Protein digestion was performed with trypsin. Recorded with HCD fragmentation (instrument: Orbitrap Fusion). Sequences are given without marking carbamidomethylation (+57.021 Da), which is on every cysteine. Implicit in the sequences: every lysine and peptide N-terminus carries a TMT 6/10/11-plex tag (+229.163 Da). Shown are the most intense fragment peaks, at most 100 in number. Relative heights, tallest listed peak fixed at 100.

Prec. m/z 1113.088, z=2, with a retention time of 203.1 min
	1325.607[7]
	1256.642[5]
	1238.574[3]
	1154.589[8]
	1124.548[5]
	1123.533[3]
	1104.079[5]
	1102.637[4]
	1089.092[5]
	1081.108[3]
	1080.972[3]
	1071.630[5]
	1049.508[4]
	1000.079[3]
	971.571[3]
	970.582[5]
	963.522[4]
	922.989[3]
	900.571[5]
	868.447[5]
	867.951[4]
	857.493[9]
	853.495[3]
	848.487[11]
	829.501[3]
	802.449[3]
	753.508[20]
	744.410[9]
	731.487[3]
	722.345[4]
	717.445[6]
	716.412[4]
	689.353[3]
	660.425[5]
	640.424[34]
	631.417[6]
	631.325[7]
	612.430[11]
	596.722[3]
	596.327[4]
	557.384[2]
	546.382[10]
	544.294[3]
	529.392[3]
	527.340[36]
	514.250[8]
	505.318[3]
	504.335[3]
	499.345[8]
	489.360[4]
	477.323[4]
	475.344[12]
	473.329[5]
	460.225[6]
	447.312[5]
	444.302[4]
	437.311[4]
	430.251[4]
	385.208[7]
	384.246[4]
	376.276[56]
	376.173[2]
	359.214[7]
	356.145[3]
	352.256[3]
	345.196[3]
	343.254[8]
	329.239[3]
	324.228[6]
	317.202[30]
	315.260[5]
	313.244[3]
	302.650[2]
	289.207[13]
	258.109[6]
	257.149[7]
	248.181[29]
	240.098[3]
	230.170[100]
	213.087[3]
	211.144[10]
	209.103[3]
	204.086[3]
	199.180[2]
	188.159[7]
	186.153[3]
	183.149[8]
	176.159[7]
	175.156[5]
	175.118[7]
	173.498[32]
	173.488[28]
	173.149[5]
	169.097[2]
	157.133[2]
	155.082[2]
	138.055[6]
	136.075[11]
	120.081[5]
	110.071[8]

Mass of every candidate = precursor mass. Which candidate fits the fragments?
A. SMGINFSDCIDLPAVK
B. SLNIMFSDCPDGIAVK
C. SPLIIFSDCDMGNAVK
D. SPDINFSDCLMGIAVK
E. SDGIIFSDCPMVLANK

Option C. Tally of matched b and y ions: 4 for A, 4 for B, 15 for C, 4 for D and 2 for E.

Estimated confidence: 0.99
Peak assignments:
376.276 → y1
475.344 → y2
546.382 → y3
660.425 → y4
717.445 → y5
848.487 → y6
963.522 → y7
1238.574 → y9
1325.607 → y10
317.202 → b1
527.340 → b3
640.424 → b4
753.508 → b5
900.571 → b6
1102.637 → b8
289.207 → a1
499.345 → a3
612.430 → a4
1104.079 → precursor-H2O++
324.228 → PLI internal
437.311 → PLII internal
120.081 → imm F
230.170 → cleaved tag